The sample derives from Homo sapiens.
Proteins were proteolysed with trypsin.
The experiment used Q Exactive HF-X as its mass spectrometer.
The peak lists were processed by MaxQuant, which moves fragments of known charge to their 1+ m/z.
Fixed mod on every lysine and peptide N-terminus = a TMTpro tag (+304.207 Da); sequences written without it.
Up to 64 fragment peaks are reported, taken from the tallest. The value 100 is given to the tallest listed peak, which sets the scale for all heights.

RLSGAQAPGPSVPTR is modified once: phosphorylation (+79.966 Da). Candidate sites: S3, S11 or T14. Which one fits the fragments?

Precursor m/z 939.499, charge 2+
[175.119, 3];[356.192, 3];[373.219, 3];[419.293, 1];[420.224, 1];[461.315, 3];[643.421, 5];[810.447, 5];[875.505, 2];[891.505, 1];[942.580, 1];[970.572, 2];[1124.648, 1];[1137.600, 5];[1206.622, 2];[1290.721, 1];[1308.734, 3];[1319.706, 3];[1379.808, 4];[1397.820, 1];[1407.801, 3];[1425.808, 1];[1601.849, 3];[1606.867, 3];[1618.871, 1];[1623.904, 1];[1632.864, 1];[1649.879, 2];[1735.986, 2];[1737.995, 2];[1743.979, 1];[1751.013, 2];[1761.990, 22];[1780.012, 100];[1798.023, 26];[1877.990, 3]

The site is S3: RLS(+79.97)GAQAPGPSVPTR. The site that agrees with y8 at 810.447 and y12 at 1137.600 is S3 and not S11. Compatible with y3 at 373.219, y8 at 810.447 and y12 at 1137.600: S3. Not compatible: T14.

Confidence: 0.99
Explained peaks:
* 175.119 = y1
* 356.192 = y3-NH3
* 373.219 = y3
* 461.315 = b1
* 643.421 = b3-H3PO4
* 810.447 = y8
* 970.572 = b7-H3PO4
* 1124.648 = b9-H3PO4
* 1137.600 = y12
* 1206.622 = y13-H3PO4
* 1308.734 = b11-H3PO4
* 1319.706 = y14-H3PO4
* 1407.801 = b12-H3PO4
* 1877.990 = p